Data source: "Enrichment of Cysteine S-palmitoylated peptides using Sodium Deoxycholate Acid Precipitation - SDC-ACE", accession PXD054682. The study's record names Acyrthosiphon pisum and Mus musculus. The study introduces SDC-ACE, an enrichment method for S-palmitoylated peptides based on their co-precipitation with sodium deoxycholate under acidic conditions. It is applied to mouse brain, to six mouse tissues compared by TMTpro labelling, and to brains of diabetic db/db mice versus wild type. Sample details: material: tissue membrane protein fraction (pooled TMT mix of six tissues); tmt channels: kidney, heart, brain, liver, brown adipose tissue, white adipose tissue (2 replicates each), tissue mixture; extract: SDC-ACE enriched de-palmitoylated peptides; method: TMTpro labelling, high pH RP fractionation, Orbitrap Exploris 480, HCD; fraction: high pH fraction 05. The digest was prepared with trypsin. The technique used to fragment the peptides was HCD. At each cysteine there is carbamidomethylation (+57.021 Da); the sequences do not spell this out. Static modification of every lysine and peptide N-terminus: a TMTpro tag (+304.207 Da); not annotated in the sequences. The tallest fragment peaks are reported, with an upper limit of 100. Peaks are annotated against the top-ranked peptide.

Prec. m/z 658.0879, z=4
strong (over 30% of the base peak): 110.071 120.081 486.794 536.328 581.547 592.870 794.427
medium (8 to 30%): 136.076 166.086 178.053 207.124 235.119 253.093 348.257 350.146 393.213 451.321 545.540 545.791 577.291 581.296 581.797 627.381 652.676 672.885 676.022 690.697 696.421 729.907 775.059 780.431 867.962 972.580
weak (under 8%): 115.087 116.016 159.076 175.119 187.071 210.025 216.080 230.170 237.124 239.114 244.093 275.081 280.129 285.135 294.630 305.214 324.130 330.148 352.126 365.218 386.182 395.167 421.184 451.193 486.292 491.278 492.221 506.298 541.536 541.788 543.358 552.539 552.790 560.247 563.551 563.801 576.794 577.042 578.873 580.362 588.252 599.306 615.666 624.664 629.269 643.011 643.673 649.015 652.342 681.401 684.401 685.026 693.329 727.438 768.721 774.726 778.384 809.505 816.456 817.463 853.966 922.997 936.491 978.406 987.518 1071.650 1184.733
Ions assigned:
y1	166.09
y2	237.12
y5	560.25
b6	972.58
b6²⁺	486.79
b7	1071.65
b7²⁺	536.33
b8	1184.73
b8²⁺	592.87
b9²⁺	672.89
b10²⁺	729.91
b11²⁺	794.43
b12²⁺	867.96
b13²⁺	936.49
b13³⁺	624.66
b15³⁺	690.70
b17³⁺	774.73
b2-NH3	543.36
b4-NH3	727.44
int. DA-CO	159.08
int. DA	187.07
int. PH-CO	207.12
int. PH	235.12
int. HT	239.11
int. NE	244.09
int. HD	253.09
int. CN	275.08
int. FH	285.14
int. HDA	324.13
int. PHD	350.15
int. FHT	386.18
int. HDAA	395.17
int. PHDA	421.18
int. TPHD	451.19
int. PHDAA	492.22
immonium H	110.07
immonium F	120.08
tag ion	305.21
b17³⁺ iso1	775.06
Peptide matches:
1) RVPSIDVLCNEFHTPHDAAF (confidence 99%)
Modified residues: only the fixed ones
Calculated mass: 2628.3079 Da
Precursor mass error: +5.5 ppm
Bond coverage: 12 of 19
Measured neutral mass: 2628.322 Da
Cleavage: one end was not made by the enzyme